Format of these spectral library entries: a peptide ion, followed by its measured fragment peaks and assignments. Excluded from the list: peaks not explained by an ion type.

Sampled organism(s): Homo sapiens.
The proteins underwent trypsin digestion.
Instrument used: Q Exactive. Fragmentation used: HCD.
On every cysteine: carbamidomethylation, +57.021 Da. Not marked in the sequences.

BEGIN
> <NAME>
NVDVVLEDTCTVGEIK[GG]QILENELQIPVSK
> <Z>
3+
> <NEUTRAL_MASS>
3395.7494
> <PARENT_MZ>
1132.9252
|m/z|intensidad|asignación|
|---:|---:|---:|
|129.103|56|y1-H2O|
|147.113|39|y1|
|169.097|74|VS-H2O internal|
|169.134|44|PV-CO internal|
|186.124|509|a2|
|187.108|54|VS internal|
|197.092|58|b2-NH3|
|197.129|47|PV internal|
|214.119|583|b2|
|215.103|107|VD internal|
|216.135|56|y2-H2O|
|234.145|254|y2|
|284.161|53|PVS internal|
|311.136|31|b3-H2O|
|312.120|66|b3-NH3|
|314.171|143|VDV internal|
|329.146|724|b3|
|333.214|31|y3|
|400.220|106|a4|
|411.188|50|b4-NH3|
|412.257|49|y4-H2O|
|428.215|488|b4|
|430.267|999|y4|
|484.289|41|IK[GG]Q internal|
|499.289|46|a5|
|510.257|42|b5-NH3|
|527.284|163|b5|
|543.352|130|y5|
|640.369|46|b6|
|671.410|46|y6|
|784.497|44|y7|
|1027.582|45|y9|
|1156.623|53|y10|
|1269.710|67|y11|
END
Match confidence: almost certain

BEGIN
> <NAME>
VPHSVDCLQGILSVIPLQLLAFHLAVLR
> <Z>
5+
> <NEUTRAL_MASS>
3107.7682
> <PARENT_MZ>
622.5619
|m/z|intensidad|asignación|
|---:|---:|---:|
|101.072|312|Imm-Q|
|110.072|296|Imm-H|
|143.118|271|GI-CO internal|
|171.113|157|GI internal|
|175.119|235|y1|
|183.150|802|IP-CO internal|
|211.144|437|IP internal|
|214.155|193|LQ-CO internal|
|242.150|363|LQ internal|
|339.203|999|PLQ internal|
|354.730|247|y6^2|
|355.234|251|LQL internal|
|452.288|445|IPLQ internal|
|458.310|386|y4|
|463.784|179|y8^2|
|497.646|516|y13^3|
|497.981|530|y13^3 13C|
|520.324|213|y9^2|
|547.260|381|b10^2|
|565.371|147|PLQLL internal|
|571.395|425|y5|
|576.868|303|y10^2|
|603.802|236|b11^2|
|632.388|496|y11-NH3^2|
|640.897|327|y11^2|
|694.856|191|b13-H2O^2|
|697.438|204|y12^2|
|708.453|459|y6|
|745.966|813|y13^2|
|795.347|188|b7|
|855.523|426|y7|
|926.560|721|y8|
|1039.644|451|y9|
|1093.511|304|b10|
|1152.729|270|y10|
END
Match confidence: almost certain

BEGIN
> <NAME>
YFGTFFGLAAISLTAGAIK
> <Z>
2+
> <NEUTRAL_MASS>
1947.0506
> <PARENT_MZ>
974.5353
|m/z|intensidad|asignación|
|---:|---:|---:|
|120.081|681|Imm-F|
|129.103|153|y1-H2O|
|136.076|759|Imm-Y|
|147.113|178|y1|
|159.077|131|GT internal|
|249.124|105|TF internal|
|260.197|148|y2|
|267.149|117|FF-CO internal|
|283.145|999|a2|
|288.135|499|FGT-H2O internal|
|295.145|163|FF internal|
|306.146|215|FGT internal|
|311.140|635|b2|
|352.167|116|FFG internal|
|368.161|227|b3|
|388.256|301|y4|
|451.199|294|b4-H2O|
|459.294|218|y5|
|469.209|138|b4|
|560.342|314|y6|
|598.268|151|b5-H2O|
|673.427|149|y7|
|760.459|444|y8|
|873.544|285|y9|
|944.580|452|y10|
|1015.618|562|y11|
|1128.701|175|y12|
|1185.725|475|y13|
|1332.793|279|y14|
END
Match confidence: almost certain

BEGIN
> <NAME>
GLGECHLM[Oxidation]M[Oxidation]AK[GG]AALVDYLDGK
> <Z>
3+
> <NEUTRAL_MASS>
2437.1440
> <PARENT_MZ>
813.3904
|m/z|intensidad|asignación|
|---:|---:|---:|
|110.072|339|Imm-H|
|129.103|507|y1-H2O|
|130.087|142|y1-NH3|
|136.076|405|Imm-Y|
|143.118|999|a2|
|147.113|193|y1|
|171.113|322|b2|
|186.124|110|y2-H2O|
|187.072|163|GE internal|
|187.108|92|y2-NH3|
|200.140|90|a3|
|204.135|723|y2|
|228.135|201|b3|
|314.183|149|AK[GG] internal|
|319.162|468|y3|
|385.221|150|AK[GG]A internal|
|432.247|270|y4|
|595.311|417|y5|
|654.269|110|b6|
|710.338|417|y6|
|767.353|144|b7|
|809.407|386|y7|
|914.388|95|b8|
|922.493|292|y8|
|993.530|405|y9|
|1064.566|448|y10|
|1068.461|120|b10-CH4SO|
|1132.461|117|b10|
END
Match confidence: almost certain